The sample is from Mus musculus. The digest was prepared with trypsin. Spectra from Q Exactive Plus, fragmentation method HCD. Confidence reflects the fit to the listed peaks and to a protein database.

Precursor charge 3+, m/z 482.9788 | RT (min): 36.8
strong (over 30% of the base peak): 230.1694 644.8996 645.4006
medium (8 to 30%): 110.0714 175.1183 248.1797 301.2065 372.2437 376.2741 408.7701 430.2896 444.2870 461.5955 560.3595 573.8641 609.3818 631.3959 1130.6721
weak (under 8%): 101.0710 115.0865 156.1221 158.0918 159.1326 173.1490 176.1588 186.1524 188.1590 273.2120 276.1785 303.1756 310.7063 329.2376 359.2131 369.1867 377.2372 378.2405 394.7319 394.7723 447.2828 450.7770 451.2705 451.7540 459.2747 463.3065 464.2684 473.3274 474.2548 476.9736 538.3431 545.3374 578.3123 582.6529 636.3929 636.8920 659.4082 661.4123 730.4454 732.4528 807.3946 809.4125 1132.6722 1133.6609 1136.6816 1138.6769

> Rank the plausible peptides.
(tmt)-AASK(tmt)APSK(tmt)
How sure: 0.99

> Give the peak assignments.
- 230.1694: whole tag
- 560.3595: y3
- 376.2741: y1
- 444.2870: b5++
- 631.3959: y4
- 408.7701: b4++
- 573.8641: y7++
- 301.2065: b1
- 372.2437: b2
- 476.9736: precursor-H2O+++
- 273.2120: a1
- 463.3065: y2
- 459.2747: b3
- 538.3431: y6++

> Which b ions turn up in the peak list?
b1, b2, b3, b4 and b5.

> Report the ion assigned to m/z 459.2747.
It is b3 at m/z 459.2747: the first 3 residues (AAS), charge 1+.